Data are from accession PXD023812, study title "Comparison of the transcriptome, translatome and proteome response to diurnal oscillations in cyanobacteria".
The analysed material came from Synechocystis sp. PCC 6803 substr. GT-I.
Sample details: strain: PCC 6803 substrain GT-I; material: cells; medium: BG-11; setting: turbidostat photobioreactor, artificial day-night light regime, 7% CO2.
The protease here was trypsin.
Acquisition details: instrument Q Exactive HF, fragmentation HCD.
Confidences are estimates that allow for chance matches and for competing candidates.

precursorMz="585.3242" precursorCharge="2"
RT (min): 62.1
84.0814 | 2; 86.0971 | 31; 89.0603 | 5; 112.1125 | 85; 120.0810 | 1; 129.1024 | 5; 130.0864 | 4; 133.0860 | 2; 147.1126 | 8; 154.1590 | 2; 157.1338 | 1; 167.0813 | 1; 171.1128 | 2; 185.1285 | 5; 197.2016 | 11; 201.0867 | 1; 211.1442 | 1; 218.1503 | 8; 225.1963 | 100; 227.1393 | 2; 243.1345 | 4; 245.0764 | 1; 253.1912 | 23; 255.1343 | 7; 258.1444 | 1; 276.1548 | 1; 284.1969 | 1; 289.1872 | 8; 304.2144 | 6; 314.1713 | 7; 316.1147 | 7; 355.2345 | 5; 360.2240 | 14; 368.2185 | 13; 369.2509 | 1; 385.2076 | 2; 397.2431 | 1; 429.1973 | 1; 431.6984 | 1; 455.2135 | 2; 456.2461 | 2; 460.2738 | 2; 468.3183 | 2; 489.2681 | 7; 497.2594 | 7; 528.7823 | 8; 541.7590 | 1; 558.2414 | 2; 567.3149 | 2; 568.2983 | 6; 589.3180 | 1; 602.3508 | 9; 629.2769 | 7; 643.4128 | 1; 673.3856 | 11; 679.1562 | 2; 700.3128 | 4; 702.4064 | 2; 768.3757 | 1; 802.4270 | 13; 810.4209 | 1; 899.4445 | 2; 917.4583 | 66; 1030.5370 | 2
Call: (+26.02)-ILDEALEAAAK (fairly high)
Modifications: an acetaldehyde adduct on the N-terminus; Mass error: -0.1 ppm; Bond coverage: 10 of 10; Protein match: ATP-dependent Clp protease regulatory subunit (clpC, Q55662); Protein positions: 366-376; Order not fixed by the main ion series: none
Labelled peaks:
84.0814 | 2 (K-NH3 immonium); 86.0971 | 31 (L/I immonium); 89.0603 | 5 (?); 112.1125 | 85 (a1); 120.0810 | 1 (?); 129.1024 | 5 (y1-H2O); 130.0864 | 4 (y1-NH3); 133.0860 | 2 (?); 147.1126 | 8 (y1); 154.1590 | 2 (?); 157.1338 | 1 (internal AL-CO); 167.0813 | 1 (?); 171.1128 | 2 (?); 185.1285 | 5 (internal AL); 197.2016 | 11 (?); 201.0867 | 1 (internal EA); 211.1442 | 1 (?); 218.1503 | 8 (y2); 225.1963 | 100 (a2); 227.1393 | 2 (?); 243.1345 | 4 (internal LE); 245.0764 | 1 (internal DE); 253.1912 | 23 (b2); 255.1343 | 7 (?); 258.1444 | 1 (?); 276.1548 | 1 (?); 284.1969 | 1 (?); 289.1872 | 8 (y3); 304.2144 | 6 (?); 314.1713 | 7 (internal EAL); 316.1147 | 7 (internal DEA); 355.2345 | 5 (?); 360.2240 | 14 (y4); 368.2185 | 13 (b3); 369.2509 | 1 (?); 385.2076 | 2 (internal ALEA); 397.2431 | 1 (?); 429.1973 | 1 (internal LDEA); 431.6984 | 1 (?); 455.2135 | 2 (?); 456.2461 | 2 (?); 460.2738 | 2 (?); 468.3183 | 2 (?); 489.2681 | 7 (y5); 497.2594 | 7 (b4); 528.7823 | 8 (?); 541.7590 | 1 (?); 558.2414 | 2 (?); 567.3149 | 2 (?); 568.2983 | 6 (b5); 589.3180 | 1 (?); 602.3508 | 9 (y6); 629.2769 | 7 (?); 643.4128 | 1 (?); 673.3856 | 11 (y7); 679.1562 | 2 (?); 700.3128 | 4 (?); 702.4064 | 2 (?); 768.3757 | 1 (?); 802.4270 | 13 (y8); 810.4209 | 1 (b7); 899.4445 | 2 (y9-H2O); 917.4583 | 66 (y9); 1030.5370 | 2 (y10)